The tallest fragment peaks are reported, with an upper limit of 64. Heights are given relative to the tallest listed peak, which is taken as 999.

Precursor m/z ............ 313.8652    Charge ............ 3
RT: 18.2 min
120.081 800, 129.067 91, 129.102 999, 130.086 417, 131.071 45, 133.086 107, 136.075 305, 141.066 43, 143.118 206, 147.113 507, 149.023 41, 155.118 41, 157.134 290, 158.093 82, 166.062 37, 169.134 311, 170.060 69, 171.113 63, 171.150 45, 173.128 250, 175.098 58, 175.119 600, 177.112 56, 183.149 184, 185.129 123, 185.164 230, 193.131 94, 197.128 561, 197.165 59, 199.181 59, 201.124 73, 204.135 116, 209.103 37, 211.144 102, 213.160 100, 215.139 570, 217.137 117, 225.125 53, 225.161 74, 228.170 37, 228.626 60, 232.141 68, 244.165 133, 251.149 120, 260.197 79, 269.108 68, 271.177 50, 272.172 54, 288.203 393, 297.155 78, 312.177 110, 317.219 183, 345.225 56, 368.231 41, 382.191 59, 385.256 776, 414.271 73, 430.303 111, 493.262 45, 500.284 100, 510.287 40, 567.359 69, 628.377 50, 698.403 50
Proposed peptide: KLMHLGLK [probable, 90%]
Modifications: none; Chemical formula: C43H78N12O9S; Error: +0.2 ppm; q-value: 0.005; Protein: Sulfide:quinone oxidoreductase, mitochondrial (SQOR, A0A8V0YSC1); Position in protein: 448-455; Protein's organism: Gallus gallus; Observed mass: 938.574 Da; Order not fixed by the main ion series: K1-L2
Identified fragments: {"y1-H2O": 129.102, "y1-NH3": 130.086, "y1": 147.113, "b2-NH3": 225.161, "y2": 260.197, "y3": 317.219, "y4": 430.303, "b4-NH3": 493.262, "b4": 510.287, "y5": 567.359, "y6": 698.403}

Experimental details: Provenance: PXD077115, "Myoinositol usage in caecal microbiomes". In terms of species, the sample is from Gallus gallus. The sample: material: enrichment culture cell pellet from caecal digesta; treatment: 13C-labelled myo-inositol, 1 mM; dose: 1 mM; time: 8 hour incubation; medium: anaerobic minimal medium, 39 °C. The enzyme used for digestion was trypsin. Precursors were fragmented using HCD; instrument: Q Exactive HF.